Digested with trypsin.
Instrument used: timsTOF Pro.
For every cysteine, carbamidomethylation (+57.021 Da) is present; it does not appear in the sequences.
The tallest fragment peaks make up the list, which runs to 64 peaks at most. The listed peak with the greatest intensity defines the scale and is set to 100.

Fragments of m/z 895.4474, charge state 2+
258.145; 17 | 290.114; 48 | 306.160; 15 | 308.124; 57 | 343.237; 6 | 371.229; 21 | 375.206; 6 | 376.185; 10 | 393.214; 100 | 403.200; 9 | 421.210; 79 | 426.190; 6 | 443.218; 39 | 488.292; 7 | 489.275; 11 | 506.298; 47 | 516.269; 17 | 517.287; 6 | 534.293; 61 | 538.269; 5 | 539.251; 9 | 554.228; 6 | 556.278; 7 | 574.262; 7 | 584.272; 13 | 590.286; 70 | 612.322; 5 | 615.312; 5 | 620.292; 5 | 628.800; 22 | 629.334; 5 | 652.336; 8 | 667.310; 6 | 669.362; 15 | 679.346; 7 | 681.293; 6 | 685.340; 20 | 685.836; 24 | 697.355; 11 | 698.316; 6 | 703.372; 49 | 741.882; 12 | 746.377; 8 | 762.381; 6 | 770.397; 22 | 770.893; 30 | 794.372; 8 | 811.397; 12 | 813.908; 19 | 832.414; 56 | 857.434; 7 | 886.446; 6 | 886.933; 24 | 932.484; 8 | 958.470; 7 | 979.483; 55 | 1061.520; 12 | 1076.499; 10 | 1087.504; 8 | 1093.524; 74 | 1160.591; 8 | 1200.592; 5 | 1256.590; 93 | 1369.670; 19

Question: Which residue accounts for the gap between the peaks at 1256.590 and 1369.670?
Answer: Observed difference: 113.080. Matching residue: leucine or isoleucine (L/I). Residue mass: 113.084.

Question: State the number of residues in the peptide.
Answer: 14 residues.

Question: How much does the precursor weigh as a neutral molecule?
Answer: 1788.880 Da, i.e. (m/z − 1.00728) × 2.

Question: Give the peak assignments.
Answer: internal SGL = 258.145 | b3-H2O = 290.114 | y2 = 306.160 | b3 = 308.124 | internal SGLI = 371.229 | a4 = 393.214 | b4-H2O = 403.200 | b4 = 421.210 | y3-NH3 = 426.190 | y3 = 443.218 | a5 = 506.298 | b5 = 534.293 | internal IYNF = 538.269 | internal YNFE = 554.228 | y4 = 590.286 | y9++ = 628.800 | a6 = 669.362 | b6-H2O = 679.346 | y10++ = 685.340 | y10++ M+1 = 685.836 | b6 = 697.355 | y5 = 703.372 | y11++ = 741.882 | y12++ = 770.397 | y12++ M+1 = 770.893 | b7-NH3 = 794.372 | b7 = 811.397 | y13++ = 813.908 | y6 = 832.414 | prec-NH3++ = 886.933 | b8 = 958.470 | y7 = 979.483 | y8-NH3 = 1076.499 | b9 = 1087.504 | y8 = 1093.524 | b10 = 1200.592 | y9 = 1256.590 | y10 = 1369.670

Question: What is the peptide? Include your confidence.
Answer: YSGLIYNFEIFHMR (high, 99%)

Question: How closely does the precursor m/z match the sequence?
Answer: Theory gives m/z 895.4402; the error is then +8.1 ppm.